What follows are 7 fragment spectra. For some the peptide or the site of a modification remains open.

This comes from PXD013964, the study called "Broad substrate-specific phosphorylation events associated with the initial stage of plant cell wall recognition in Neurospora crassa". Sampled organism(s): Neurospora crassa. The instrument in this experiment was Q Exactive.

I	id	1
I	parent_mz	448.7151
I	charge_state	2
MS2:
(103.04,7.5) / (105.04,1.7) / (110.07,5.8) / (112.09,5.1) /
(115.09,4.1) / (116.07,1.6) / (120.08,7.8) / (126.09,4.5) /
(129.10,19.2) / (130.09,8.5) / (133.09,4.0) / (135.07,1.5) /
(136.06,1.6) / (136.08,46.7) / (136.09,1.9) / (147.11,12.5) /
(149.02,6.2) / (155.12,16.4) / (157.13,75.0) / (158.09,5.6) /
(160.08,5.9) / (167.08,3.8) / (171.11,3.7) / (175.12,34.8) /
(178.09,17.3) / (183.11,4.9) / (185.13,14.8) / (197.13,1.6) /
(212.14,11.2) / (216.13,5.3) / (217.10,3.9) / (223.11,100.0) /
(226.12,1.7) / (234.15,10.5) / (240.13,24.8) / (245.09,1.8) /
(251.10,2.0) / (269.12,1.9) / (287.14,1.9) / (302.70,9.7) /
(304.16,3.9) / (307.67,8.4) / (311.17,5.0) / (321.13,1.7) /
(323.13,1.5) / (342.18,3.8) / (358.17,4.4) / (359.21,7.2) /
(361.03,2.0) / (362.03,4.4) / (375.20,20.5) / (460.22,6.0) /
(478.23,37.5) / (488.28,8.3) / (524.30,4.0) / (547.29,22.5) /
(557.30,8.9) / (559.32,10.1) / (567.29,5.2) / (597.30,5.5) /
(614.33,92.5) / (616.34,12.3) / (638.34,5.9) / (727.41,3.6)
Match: ALGS[Phospho]IAER
Probability: 99%
Elemental formula: C34H62N11O15P
Assignments:
112.09 immonium R-NH3
157.13 a2
158.09 y1-NH3
175.12 y1
185.13 b2
287.14 y2-NH3
304.16 y2
307.67 y6-H3PO4 2+
311.17 b4-H3PO4
358.17 y3-NH3
375.20 y3
488.28 y4
557.30 y5-H3PO4
614.33 y6-H3PO4
727.41 y7-H3PO4

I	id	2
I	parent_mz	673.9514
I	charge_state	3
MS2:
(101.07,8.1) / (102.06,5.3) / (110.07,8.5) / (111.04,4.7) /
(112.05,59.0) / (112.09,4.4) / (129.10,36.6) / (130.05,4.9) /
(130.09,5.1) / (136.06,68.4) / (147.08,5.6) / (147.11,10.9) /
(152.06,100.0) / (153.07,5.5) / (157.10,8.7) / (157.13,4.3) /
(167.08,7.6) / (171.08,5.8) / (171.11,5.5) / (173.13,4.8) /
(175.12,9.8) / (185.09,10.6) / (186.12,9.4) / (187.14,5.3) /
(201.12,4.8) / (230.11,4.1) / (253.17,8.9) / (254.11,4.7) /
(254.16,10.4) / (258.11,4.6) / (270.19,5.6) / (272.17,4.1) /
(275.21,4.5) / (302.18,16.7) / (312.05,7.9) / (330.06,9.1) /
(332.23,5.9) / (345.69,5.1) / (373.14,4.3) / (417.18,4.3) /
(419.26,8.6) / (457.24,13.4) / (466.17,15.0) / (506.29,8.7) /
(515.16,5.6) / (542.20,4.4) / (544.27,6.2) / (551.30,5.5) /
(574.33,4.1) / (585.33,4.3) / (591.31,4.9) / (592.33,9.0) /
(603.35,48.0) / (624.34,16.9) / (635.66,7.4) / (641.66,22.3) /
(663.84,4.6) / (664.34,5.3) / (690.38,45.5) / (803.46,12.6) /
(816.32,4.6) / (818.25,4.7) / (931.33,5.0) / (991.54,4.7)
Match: LGSS[Phospho]HS[Phospho]NADSTLSPSSGKK
Probability: 35%
Also possible: LGS[Phospho]SHS[Phospho]NADSTLSPSSGKK, probability 35%; LGS[Phospho]S[Phospho]HSNADSTLSPSSGKK, probability 25%
Assignments (best match):
110.07 immonium H
129.10 y1-H2O
130.09 y1-NH3
147.11 y1
171.11 b2
275.21 y2
302.18 y6 2+
332.23 y3
345.69 y7 2+
373.14 b7-H3PO4 2+
419.26 y4
457.24 int. PSSGK
466.17 b9-H3PO4 2+
506.29 y5
515.16 b9 2+
585.33 y6-H2O
603.35 y6
690.38 y7
803.46 y8
931.33 b9-H3PO4
991.54 y10

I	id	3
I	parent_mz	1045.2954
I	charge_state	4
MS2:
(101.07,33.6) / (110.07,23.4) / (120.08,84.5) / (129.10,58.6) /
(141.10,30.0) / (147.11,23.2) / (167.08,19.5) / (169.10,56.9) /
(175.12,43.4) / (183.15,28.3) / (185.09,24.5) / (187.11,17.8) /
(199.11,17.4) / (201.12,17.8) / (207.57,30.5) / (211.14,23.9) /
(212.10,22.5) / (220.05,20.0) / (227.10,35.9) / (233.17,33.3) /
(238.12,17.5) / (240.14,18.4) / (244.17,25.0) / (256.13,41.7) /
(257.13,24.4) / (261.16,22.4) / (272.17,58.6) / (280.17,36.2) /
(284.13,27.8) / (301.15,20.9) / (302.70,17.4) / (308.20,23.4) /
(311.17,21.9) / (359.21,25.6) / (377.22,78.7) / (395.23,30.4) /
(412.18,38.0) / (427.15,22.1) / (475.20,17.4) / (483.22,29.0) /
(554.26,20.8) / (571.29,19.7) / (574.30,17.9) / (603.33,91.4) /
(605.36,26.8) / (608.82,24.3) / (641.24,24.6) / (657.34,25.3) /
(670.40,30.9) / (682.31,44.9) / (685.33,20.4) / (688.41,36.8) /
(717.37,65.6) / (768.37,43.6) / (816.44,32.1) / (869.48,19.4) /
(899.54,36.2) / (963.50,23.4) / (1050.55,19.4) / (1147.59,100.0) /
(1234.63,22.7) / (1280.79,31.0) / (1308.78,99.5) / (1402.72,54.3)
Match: unidentified

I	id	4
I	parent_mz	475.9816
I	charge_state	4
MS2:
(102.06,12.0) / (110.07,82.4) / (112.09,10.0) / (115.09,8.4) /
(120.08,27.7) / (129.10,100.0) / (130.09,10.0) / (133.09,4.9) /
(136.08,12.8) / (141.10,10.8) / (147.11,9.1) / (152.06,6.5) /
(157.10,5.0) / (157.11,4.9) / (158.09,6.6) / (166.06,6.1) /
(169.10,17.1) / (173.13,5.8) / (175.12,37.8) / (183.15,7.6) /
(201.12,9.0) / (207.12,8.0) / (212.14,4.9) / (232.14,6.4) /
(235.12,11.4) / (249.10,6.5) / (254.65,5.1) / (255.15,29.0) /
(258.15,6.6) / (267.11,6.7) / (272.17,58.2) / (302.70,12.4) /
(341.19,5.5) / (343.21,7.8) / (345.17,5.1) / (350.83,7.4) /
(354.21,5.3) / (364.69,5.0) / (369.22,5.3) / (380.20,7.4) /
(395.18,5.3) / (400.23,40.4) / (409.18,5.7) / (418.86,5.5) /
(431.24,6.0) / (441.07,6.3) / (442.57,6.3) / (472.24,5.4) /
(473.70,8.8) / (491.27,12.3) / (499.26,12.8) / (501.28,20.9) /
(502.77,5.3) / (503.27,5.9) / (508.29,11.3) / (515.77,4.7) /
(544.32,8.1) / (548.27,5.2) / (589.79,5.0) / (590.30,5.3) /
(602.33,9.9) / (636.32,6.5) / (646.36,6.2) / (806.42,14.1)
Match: KLEHVSS[Phospho]PHGFTTGAPR
Probability: 80%
Also possible: KLEHVS[Phospho]SPHGFTTGAPR, probability 20%
Assignments (best match):
102.06 immonium E
110.07 immonium H
112.09 immonium R-NH3
120.08 immonium F
141.10 int. AP-CO
157.11 y1-H2O
158.09 y1-NH3
169.10 int. AP
175.12 y1
207.12 int. PH-CO
232.14 b6 3+
235.12 int. PH
249.10 int. EH-H2O
254.65 b4 2+
255.15 y2-NH3
267.11 int. EH
272.17 y2
343.21 y3
354.21 b3-NH3
380.20 int. LEH
400.23 y4
472.24 y9 2+
491.27 b4-NH3
499.26 b9-H3PO4 2+
501.28 y5
508.29 b4
602.33 y6
806.42 y8

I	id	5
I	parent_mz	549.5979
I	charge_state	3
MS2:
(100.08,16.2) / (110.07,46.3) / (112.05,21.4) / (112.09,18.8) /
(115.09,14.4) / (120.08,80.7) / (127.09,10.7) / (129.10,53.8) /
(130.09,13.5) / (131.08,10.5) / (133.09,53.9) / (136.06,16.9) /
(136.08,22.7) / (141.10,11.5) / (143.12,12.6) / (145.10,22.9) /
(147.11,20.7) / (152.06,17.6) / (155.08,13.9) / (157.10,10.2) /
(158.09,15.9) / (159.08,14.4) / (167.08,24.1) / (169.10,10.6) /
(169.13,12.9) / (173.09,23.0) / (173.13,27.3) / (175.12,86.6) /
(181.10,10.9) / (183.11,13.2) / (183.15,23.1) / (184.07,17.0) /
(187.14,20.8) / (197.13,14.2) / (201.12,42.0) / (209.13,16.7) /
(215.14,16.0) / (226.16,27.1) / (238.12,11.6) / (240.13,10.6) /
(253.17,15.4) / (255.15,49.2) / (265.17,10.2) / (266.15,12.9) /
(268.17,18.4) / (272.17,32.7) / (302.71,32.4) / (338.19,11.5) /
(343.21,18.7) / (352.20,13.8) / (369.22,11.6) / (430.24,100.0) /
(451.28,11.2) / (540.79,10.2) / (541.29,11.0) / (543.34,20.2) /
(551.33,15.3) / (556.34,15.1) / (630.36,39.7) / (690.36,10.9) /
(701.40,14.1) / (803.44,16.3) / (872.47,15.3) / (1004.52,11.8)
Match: ATLTGTFS[Phospho]SASISAPR
Probability: 55%
Also possible: ATLTGTFSS[Phospho]ASISAPR, probability 25%; ATLTGT[Phospho]FSSASISAPR, probability 10%
Assignments (best match):
112.09 immonium R-NH3
120.08 immonium F
145.10 a2
155.08 b2-H2O
158.09 y1-NH3
173.09 b2
175.12 y1
255.15 y2-NH3
268.17 b3-H2O
272.17 y2
343.21 y3
430.24 y4
630.36 y6
701.40 y7
1004.52 y10-H3PO4

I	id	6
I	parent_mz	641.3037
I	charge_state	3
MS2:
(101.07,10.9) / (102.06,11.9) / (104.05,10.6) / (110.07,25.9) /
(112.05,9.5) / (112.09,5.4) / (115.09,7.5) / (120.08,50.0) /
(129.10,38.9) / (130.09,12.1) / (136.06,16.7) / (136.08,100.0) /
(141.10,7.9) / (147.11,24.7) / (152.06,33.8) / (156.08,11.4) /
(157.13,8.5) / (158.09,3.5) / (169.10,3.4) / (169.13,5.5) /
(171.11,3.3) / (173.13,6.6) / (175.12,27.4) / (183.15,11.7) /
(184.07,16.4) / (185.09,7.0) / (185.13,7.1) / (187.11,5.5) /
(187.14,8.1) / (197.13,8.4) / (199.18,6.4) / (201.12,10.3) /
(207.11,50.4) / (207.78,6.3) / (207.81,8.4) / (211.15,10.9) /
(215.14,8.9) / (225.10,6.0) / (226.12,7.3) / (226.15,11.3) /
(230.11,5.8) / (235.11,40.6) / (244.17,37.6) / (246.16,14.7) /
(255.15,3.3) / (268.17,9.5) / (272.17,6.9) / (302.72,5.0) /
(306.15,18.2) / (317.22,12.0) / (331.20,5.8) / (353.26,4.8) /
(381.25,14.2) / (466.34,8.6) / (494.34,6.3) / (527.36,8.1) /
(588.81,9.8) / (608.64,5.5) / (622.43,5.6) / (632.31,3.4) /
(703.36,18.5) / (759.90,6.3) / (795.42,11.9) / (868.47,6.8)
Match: unknown

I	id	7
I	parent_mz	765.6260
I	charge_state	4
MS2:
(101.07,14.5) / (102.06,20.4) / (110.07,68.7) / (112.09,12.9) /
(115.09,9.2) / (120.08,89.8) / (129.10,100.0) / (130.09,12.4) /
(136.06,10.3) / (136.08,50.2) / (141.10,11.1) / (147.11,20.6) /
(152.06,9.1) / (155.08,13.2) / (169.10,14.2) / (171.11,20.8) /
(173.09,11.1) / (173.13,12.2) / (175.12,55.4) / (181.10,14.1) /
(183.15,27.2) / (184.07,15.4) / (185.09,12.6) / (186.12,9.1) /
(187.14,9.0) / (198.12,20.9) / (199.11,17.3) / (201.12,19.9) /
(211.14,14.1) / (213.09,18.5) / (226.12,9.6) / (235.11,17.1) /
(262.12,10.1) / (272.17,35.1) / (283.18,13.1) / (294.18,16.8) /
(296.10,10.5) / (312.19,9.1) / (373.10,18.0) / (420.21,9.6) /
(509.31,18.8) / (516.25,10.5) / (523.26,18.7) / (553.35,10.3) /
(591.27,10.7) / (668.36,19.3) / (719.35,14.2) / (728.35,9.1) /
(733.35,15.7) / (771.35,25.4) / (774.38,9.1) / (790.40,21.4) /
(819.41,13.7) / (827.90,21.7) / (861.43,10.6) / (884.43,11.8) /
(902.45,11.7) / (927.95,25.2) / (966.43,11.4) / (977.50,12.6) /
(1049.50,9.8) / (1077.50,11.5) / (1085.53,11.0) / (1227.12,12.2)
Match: unknown